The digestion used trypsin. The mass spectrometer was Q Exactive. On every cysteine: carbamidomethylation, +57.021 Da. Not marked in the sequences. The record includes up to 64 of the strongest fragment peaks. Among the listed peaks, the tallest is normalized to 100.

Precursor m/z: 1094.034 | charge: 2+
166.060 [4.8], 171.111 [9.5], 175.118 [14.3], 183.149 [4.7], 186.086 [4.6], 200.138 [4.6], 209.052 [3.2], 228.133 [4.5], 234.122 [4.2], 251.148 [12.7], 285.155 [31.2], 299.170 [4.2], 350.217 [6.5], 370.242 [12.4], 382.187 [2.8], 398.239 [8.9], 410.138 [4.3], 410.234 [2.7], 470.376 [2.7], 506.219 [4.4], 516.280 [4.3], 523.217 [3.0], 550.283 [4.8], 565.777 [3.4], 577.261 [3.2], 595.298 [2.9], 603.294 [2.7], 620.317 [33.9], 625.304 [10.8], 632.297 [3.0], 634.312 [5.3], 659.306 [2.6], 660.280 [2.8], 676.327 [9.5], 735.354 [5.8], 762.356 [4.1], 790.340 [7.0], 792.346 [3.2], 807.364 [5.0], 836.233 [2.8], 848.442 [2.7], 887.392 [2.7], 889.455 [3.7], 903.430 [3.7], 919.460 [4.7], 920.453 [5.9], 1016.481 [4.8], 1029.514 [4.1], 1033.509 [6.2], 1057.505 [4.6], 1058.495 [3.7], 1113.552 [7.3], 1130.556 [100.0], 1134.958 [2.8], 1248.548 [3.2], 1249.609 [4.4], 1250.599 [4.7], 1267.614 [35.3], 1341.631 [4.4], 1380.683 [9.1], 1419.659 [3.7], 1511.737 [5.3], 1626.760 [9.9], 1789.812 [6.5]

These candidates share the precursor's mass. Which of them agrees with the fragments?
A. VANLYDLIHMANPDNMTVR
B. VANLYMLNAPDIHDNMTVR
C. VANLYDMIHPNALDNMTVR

VANLYDMIHPNALDNMTVR, listed as C. Compare the matched b and y ions: 10 for A, 9 for B and 19 for C.

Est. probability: 99%
Fragment assignments: 171.111 [b2+]; 175.118 [y1+]; 186.086 [int. AN]; 200.138 [int. NL-CO]; 228.133 [int. NL]; 251.148 [int. IH]; 285.155 [b3+]; 299.170 [int. ANL]; 370.242 [a4+]; 382.187 [int. MIH]; 398.239 [b4+]; 410.138 [int. YDM]; 506.219 [int. NLYD]; 523.217 [int. LYDM]; 565.777 [y10++]; 603.294 [y5-NH3+]; 620.317 [y5+]; 625.304 [y11-H2O++]; 634.312 [y11++]; 659.306 [b6-NH3+]; 676.327 [b6+]; 790.340 [b7-NH3+]; 807.364 [b7+]; 903.430 [b8-NH3+]; 919.460 [y8+]; 920.453 [b8+]; 1016.481 [y9-NH3+]; 1029.514 [a9+]; 1033.509 [y9+]; 1057.505 [b9+]; 1130.556 [y10+]; 1249.609 [y11-H2O+]; 1250.599 [b11-H2O+]; 1267.614 [y11+]; 1380.683 [y12+]; 1511.737 [y13+]; 1626.760 [y14+]; 1789.812 [y15+]